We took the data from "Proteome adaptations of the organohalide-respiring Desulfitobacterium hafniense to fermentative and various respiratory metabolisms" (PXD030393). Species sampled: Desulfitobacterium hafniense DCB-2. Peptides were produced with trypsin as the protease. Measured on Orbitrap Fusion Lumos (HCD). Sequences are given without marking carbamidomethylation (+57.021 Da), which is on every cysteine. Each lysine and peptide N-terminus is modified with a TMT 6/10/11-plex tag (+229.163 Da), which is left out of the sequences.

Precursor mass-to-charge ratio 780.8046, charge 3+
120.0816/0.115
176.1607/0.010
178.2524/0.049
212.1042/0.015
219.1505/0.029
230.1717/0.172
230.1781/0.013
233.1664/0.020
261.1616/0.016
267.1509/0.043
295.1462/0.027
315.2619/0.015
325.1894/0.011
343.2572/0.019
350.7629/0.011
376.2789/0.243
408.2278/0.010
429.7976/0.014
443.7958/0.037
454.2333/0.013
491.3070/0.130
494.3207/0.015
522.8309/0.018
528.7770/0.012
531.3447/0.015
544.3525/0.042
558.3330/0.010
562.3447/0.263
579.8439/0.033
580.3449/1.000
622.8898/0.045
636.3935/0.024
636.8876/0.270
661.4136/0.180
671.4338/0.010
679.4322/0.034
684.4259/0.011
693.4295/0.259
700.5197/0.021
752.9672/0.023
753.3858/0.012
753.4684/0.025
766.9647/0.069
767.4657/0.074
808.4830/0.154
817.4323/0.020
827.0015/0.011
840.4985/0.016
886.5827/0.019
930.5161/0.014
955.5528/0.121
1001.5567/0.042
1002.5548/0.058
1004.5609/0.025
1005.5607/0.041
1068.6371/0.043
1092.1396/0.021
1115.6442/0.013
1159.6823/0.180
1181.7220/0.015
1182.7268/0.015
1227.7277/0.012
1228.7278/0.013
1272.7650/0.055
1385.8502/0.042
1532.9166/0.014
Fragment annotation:
580.3449  b7 2+
636.8876  b8 2+
562.3447  y3
693.4295  b9 2+
376.2789  y1
661.4136  y4
1159.6823  b7
230.1717  cleaved tag
808.4830  y5
491.3070  y2
955.5528  y6
120.0816  F immonium
767.4657  b10 2+ M+1
766.9647  b10 2+
1272.7650  b8
1068.6371  y7
267.1509  internal-FF-CO
1385.8502  b9
443.7958  b4 2+
295.1462  internal-FF
700.5197  b2
233.1664  internal-LF-CO
886.5827  b4
343.2572  b1
522.8309  b6 2+
840.4985  b11 2+
261.1616  internal-LF
1182.7268  y8 M+1
1181.7220  y8
315.2619  a1
494.3207  b5 2+
1532.9166  b10
350.7629  b2 2+
684.4259  b9-H2O 2+
Potential peptides:
1. LKGETGDILFFVADK (99%)
Modified residues: only the fixed ones
Error: +9.0 ppm
Bonds covered: 13 of 14
Protein match: Aspartate--tRNA(Asp/Asn) ligase (aspS, B8FQR6)
Taxon: Desulfitobacterium hafniense
Residues the ladder does not order: G3-E4